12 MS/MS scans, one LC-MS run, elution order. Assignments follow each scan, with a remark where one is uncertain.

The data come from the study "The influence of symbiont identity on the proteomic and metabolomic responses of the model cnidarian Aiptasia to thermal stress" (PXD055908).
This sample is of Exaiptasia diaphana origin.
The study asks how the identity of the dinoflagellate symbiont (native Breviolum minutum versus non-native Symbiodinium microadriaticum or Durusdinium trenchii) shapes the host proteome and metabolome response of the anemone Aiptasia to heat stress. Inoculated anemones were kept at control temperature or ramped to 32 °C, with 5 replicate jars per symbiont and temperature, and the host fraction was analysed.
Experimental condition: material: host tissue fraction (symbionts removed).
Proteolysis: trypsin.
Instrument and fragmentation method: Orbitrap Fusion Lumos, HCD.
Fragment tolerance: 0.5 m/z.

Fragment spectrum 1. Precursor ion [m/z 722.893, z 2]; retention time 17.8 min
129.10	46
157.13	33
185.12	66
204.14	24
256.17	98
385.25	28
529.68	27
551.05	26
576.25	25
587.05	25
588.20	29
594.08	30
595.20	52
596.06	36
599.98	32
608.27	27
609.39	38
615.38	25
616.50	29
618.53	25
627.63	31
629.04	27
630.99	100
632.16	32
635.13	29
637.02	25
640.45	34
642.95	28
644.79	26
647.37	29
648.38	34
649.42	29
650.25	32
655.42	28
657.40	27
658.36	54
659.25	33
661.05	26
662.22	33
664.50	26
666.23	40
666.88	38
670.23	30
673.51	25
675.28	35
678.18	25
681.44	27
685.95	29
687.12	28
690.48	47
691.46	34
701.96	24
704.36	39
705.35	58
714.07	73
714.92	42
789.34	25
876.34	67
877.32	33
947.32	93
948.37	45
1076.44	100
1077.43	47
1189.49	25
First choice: IAALEASNSQQK[+57.0215]K
Certainty: 0.65
Runners-up: -
Annotation:
129.10 y1-H2O
157.13 a2
185.12 b2
256.17 b3
529.68 y9-H2O++
588.20 y4
595.20 y10++
630.99 y11++
657.40 y12-H2O++ or y5-H2O
666.23 y12++
675.28 y5
714.07 p-H2O++
789.34 y6
876.34 y7
877.32 y7 M+1
947.32 y8
948.37 y8 M+1
1076.44 y9
1077.43 y9 M+1
1189.49 y10

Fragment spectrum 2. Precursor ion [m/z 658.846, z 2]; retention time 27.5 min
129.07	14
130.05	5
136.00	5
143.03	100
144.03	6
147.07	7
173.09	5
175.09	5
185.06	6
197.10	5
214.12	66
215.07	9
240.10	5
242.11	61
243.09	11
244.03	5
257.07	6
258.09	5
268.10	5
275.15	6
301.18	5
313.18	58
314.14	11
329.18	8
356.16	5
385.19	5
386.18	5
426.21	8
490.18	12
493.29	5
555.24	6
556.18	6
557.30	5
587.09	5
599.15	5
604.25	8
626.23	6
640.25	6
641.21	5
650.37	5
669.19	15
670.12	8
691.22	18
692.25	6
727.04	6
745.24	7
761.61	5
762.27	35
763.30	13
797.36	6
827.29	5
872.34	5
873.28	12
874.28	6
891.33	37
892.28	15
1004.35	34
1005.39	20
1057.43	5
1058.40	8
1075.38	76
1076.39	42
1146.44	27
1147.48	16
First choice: [+57.0215]-IAALEASNSQQK
Certainty: 0.85
Runners-up: -
Modifications: carbamidomethylation on the N-terminus | Molecular formula: C54H93N17O21 | Calculated monoisotopic mass: 1315.6732 Da | Explained intensity: 79% | Species: Exaiptasia diaphana | Residues the ladder does not order: S9-Q10
Annotation:
129.07 y1-H2O
143.03 a1
147.07 y1
214.12 a2
242.11 b2
257.07 y2-H2O
275.15 y2
313.18 b3
385.19 y3-H2O
386.18 y3-NH3
426.21 b4
490.18 y4
555.24 b5
604.25 y5
626.23 b6
691.22 y6
692.25 y6 M+1
745.24 y7-NH3
762.27 y7
763.30 y7 M+1
827.29 b8
873.28 y8-H2O
891.33 y8
892.28 y8 M+1
1004.35 y9
1005.39 y9 M+1
1057.43 y10-H2O
1058.40 y10-NH3
1075.38 y10
1076.39 y10 M+1
1146.44 y11
1147.48 y11 M+1

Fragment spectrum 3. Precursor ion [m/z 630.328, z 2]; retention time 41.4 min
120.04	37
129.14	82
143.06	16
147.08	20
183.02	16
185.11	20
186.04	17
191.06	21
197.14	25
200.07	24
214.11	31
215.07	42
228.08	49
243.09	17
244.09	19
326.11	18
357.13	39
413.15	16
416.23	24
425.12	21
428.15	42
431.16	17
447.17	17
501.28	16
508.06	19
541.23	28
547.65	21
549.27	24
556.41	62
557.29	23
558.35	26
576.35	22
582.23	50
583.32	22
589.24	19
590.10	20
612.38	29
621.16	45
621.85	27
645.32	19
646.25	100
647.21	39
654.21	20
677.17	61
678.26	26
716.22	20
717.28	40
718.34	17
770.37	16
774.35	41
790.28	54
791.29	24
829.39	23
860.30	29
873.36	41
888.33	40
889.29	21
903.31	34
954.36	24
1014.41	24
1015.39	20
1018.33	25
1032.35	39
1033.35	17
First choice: LNELITEGE[+57.0215]GK
Certainty: 0.65
Runners-up: -
Annotation:
129.14 y1-H2O
147.08 y1
200.07 a2
228.08 b2
357.13 b3
447.17 y4
576.35 y5
621.16 p-H2O++
677.17 y6
678.26 y6 M+1
790.28 y7
791.29 y7 M+1
903.31 y8
1014.41 y9-H2O
1032.35 y9
1033.35 y9 M+1

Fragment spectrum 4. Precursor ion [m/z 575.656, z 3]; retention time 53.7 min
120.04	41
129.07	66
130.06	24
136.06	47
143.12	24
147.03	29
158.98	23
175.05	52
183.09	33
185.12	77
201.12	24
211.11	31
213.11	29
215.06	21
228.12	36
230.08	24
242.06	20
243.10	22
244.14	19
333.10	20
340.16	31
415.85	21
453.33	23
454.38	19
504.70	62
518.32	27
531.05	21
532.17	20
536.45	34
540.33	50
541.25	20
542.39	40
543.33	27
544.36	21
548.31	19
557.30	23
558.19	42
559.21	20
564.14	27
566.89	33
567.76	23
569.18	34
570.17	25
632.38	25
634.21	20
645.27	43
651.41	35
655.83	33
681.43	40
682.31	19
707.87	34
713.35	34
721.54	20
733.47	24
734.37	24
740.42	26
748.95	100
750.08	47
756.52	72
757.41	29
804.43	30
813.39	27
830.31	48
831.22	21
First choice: VIPLEITKPVADDGEK as its M+1 isotope
Certainty: 0.99
Runners-up: -
Modifications: none | Molecular formula: C77H130N18O26 | Calculated monoisotopic mass: 1722.9404 Da | Explained intensity: 30% | Species: Exaiptasia diaphana | Residues the ladder does not order: E5-K8, A11-D13, G14-E15
Annotation:
129.07 y1-H2O
147.03 y1
185.12 a2
213.11 b2
333.10 y3
415.85 y8++
504.70 y14+++
542.39 y15+++
634.21 y6
651.41 y12++
707.87 y13++
733.47 y7
756.52 y14++
813.39 y15++ or y8-NH3
830.31 y8
831.22 y8 M+1

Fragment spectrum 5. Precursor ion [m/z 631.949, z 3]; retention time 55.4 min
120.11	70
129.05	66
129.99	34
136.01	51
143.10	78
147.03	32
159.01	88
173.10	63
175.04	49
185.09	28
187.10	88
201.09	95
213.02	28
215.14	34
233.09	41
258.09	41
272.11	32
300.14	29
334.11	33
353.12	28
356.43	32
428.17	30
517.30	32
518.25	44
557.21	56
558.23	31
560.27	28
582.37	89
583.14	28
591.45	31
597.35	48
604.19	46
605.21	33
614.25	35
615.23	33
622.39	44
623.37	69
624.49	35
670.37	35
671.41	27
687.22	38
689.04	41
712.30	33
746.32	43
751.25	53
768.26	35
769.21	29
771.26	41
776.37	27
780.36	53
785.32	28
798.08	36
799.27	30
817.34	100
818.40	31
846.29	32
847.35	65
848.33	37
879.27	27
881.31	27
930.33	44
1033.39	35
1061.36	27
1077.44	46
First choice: [+57.0215]-LEQELDETQM[+15.9949]NWER
Certainty: 0.60
Runners-up: LE[+57.0215]QELDETQM[+15.9949]NWER - 0.15
The site of the modification is ambiguous.
Annotation (first sequence):
143.10 a1
159.01 imm(W)
175.04 y1
272.11 a2
300.14 b2
428.17 b3
557.21 b4
604.19 y4
670.37 b5
751.25 y5
785.32 b6
798.08 y12++
879.27 y6

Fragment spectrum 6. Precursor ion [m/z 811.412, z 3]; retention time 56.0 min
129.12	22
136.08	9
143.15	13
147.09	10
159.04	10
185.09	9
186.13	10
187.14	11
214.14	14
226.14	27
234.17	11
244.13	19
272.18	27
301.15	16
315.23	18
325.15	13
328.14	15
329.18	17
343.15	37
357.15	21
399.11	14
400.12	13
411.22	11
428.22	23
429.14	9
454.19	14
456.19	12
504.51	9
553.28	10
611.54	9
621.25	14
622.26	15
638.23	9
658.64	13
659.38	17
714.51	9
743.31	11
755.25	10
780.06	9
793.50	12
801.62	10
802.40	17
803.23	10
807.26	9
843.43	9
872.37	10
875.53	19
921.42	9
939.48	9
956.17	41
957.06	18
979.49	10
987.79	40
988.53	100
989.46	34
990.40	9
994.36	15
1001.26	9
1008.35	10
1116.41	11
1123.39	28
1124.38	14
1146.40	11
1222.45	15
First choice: VGDAIPQVEVM[+15.9949]EGTPKDTVDVSK as its M+2 isotope
Certainty: 0.99
Runners-up: -
Modifications: oxidation on M11 | Molecular formula: C103H172N26O39S | Calculated monoisotopic mass: 2429.1996 Da | Explained intensity: 39% | Species: Exaiptasia diaphana | Residues the ladder does not order: V1-D3, V8-V10, G13-T14, P15-V21
Annotation:
129.12 a2 or y1-H2O
147.09 y1
234.17 y2
244.13 a3
272.18 b3
315.23 y3-H2O or a4
325.15 b4-H2O or y6++
343.15 b4
456.19 b5
553.28 b6
638.23 y12++
875.53 y16++
939.48 y17++
987.79 y18++
988.53 y9
989.46 y9 M+1
1008.35 b10
1146.40 y11

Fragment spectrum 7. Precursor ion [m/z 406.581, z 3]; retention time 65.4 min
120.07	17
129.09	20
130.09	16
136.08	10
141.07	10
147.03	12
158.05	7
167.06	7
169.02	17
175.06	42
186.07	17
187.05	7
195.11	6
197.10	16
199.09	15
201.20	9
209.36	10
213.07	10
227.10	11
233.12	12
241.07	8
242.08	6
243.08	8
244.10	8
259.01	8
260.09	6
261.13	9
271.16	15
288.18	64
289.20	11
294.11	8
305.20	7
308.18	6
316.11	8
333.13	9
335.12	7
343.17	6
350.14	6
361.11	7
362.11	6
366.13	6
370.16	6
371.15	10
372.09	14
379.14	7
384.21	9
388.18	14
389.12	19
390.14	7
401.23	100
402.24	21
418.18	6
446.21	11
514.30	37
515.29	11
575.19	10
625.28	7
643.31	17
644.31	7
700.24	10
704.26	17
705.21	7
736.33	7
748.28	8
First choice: [+57.0215]-KFIEELLLR
Certainty: 0.70
Runners-up: KFIE[+57.0215]ELLLR - 0.15
The site of the modification is ambiguous.
Species: Exaiptasia diaphana
Annotation (first sequence):
120.07 imm(F)
167.06 b2++
175.06 y1
186.07 b1
201.20 y3++
271.16 y2-NH3
288.18 y2
305.20 a2
316.11 b2-NH3
333.13 b2
384.21 y3-NH3
401.23 y3
402.24 y3 M+1
418.18 a3
446.21 b3
514.30 y4
515.29 y4 M+1
575.19 b4
643.31 y5
644.31 y5 M+1
704.26 b5
705.21 b5 M+1

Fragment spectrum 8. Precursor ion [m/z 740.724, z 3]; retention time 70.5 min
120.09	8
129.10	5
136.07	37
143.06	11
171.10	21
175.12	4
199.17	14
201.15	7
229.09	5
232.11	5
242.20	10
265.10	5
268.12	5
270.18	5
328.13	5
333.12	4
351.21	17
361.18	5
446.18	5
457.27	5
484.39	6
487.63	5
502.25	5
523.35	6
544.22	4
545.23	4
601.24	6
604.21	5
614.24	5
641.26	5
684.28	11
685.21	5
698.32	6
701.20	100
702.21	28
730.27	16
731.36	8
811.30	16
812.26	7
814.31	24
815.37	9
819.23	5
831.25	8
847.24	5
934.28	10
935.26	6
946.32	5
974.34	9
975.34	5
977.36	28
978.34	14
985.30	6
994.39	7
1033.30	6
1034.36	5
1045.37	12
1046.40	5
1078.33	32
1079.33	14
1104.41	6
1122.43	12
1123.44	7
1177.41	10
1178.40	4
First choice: [+57.0215]-IVSTSNAPSAIGAYSQAVIADK
Certainty: 0.40
Runners-up: -
Annotation:
129.10 y1-H2O
136.07 imm(Y)
143.06 a1
171.10 b1
242.20 a2
270.18 b2
333.12 y3
446.18 y4
641.26 b6-H2O
730.27 b7
731.36 b7 M+1
814.31 y8-NH3
815.37 y8-NH3 M+1
831.25 y8
977.36 y9-NH3
978.34 y9-NH3 M+1
985.30 b10
994.39 y9
1122.43 y11
1123.44 y11 M+1

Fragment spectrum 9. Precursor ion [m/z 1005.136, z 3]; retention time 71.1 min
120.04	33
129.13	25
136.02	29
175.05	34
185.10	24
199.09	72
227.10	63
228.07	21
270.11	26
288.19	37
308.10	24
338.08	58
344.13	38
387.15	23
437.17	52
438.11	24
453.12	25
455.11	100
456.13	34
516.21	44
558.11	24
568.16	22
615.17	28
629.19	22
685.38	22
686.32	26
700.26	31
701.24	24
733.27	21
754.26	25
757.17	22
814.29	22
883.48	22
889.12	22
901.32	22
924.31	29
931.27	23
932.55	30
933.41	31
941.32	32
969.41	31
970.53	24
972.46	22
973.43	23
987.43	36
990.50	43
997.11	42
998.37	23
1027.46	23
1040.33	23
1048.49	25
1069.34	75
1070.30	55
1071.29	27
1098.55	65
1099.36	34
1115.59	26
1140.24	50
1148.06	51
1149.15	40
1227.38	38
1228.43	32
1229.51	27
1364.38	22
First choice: ILVDNYVTDDSGTGVVHSAPAFGEDDYR as its M+1 isotope
Certainty: 0.98
Runners-up: -
Modifications: none | Molecular formula: C131H194N34O48 | Calculated monoisotopic mass: 3011.3785 Da | Explained intensity: 44% | Species: Exaiptasia diaphana | Residues the ladder does not order: V3-Y6, T8-D9, G12-V16, P20-F22, G23-E24
Annotation:
120.04 imm(F)
136.02 imm(Y)
175.05 y1
199.09 a2
227.10 b2
308.10 b3-H2O
338.08 y2
453.12 y3
568.16 y4
700.26 b6-H2O
754.26 y6
889.12 y17++
901.32 y7 or b8-NH3
933.41 y18++
972.46 b19++
990.50 y19++
1069.34 y9
1070.30 y9 M+1
1098.55 y21++
1140.24 y10
1148.06 y22++
1227.38 y11
1228.43 y11 M+1
1364.38 y12

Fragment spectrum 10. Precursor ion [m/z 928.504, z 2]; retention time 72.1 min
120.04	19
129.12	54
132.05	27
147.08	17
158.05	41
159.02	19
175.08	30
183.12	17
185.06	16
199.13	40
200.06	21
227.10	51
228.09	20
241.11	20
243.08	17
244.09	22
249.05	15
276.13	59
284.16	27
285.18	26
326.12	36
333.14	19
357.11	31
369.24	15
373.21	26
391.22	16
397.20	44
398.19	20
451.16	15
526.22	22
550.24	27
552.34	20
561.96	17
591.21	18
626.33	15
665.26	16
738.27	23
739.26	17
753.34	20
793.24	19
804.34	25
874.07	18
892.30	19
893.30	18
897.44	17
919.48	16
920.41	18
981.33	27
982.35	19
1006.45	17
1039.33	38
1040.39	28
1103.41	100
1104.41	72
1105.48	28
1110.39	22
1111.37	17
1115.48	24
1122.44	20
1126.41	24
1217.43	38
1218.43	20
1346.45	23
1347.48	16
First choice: IIVAIENPSDVC[+57.0215]VISAR
Certainty: 0.99
Runners-up: -
Modifications: carbamidomethylation on C12 | Molecular formula: C80H138N22O26S | Calculated monoisotopic mass: 1854.9873 Da | Explained intensity: 39% | Species: Exaiptasia diaphana | Residues the ladder does not order: S9-D10, V11-I14, S15-A16
Annotation:
158.05 y1-NH3
175.08 y1
199.13 a2
227.10 b2
326.12 b3
333.14 y3
369.24 a4
397.20 b4
552.34 y10++
753.34 b7
804.34 y7
920.41 b9-NH3
1006.45 y9
1103.41 y10
1104.41 y10 M+1
1217.43 y11
1218.43 y11 M+1
1346.45 y12
1347.48 y12 M+1

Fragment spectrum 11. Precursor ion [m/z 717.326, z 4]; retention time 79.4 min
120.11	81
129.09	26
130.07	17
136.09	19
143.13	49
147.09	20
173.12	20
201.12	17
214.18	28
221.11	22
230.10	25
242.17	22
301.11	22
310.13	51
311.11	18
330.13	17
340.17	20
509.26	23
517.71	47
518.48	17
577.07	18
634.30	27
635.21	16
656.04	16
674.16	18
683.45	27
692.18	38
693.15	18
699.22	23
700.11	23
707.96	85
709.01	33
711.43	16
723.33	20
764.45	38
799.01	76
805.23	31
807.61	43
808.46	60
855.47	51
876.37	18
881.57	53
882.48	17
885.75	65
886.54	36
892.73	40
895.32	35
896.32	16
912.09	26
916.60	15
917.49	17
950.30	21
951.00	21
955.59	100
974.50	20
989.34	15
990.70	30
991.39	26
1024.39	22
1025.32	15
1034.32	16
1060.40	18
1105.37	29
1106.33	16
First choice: D[+57.0215]KM[+15.9949]DEINDAFSLFDQEGDGKLDYK
Certainty: 0.45
Runners-up: [+57.0215]-DKM[+15.9949]DEINDAFSLFDQEGDGKLDYK - 0.20
The site of the modification is ambiguous.
Annotation (first sequence):
120.11 imm(F)
129.09 y1-H2O
136.09 imm(Y)
147.09 y1
301.11 b2
310.13 y2
517.71 b8++
634.30 y11++
674.16 b5-H2O
692.18 b5
693.15 b5 M+1
707.96 y12++
723.33 y6
764.45 y13++
805.23 b6
881.57 y15++
895.32 y8
896.32 y8 M+1
974.50 y17++
1024.39 y9
1025.32 y9 M+1
1034.32 b8
1105.37 b9
1106.33 b9 M+1

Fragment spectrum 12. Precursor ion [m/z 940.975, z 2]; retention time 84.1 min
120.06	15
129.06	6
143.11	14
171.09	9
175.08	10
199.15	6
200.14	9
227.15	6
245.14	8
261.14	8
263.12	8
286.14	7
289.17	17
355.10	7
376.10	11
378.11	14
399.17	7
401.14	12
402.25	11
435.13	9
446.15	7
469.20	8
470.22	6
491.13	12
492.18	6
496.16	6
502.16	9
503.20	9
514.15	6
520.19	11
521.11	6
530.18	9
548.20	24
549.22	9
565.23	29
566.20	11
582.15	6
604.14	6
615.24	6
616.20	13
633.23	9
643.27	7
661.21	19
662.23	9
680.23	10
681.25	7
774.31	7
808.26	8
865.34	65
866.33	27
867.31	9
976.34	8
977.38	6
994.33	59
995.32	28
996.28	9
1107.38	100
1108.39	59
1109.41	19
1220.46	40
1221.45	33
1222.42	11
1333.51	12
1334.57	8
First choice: GIDDFLLLEGQN[+0.9840]YIGGR
Certainty: 0.90
Runners-up: -
Modifications: deamidation on N12 | Molecular formula: C84H129N21O28 | Calculated monoisotopic mass: 1879.9316 Da | Explained intensity: 70% | Species: Exaiptasia diaphana | Residues the ladder does not order: G1-I2, Y13-I14
Annotation:
120.06 imm(F)
143.11 a2
171.09 b2
175.08 y1
286.14 b3
289.17 y3
401.14 b4
520.19 a5
530.18 b5-H2O
548.20 b5
549.22 b5 M+1
565.23 y5
566.20 y5 M+1
633.23 a6
643.27 b6-H2O
661.21 b6
680.23 y6
774.31 b7
808.26 y7
865.34 y8
866.33 y8 M+1
976.34 y9-H2O
994.33 y9
995.32 y9 M+1
1107.38 y10
1108.39 y10 M+1
1220.46 y11
1221.45 y11 M+1
1333.51 y12
1334.57 y12 M+1